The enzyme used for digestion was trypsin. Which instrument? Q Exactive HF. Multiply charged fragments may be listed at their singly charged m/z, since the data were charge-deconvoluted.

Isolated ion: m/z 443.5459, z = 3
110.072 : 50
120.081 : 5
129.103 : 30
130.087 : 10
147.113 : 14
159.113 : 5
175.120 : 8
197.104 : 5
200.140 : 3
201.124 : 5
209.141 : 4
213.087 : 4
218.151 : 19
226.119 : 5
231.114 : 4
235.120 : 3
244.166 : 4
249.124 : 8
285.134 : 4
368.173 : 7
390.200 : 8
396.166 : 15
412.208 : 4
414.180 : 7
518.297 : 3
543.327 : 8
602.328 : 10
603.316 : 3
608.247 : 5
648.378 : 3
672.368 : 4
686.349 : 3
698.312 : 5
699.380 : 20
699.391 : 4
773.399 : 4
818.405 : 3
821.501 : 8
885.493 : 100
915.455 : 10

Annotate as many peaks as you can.
110.072 → immonium H
120.081 → immonium F
129.103 → y1-18
130.087 → y1-17
147.113 → y1
200.140 → y2-18
201.124 → y2-17
218.151 → y2
249.124 → a2
390.200 → y4
396.166 → b3-18
414.180 → b3
518.297 → y5
608.247 → b5-18
686.349 → y7-17
818.405 → y8
915.455 → y9

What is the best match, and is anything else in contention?
EFHPDANKGDAK - 99%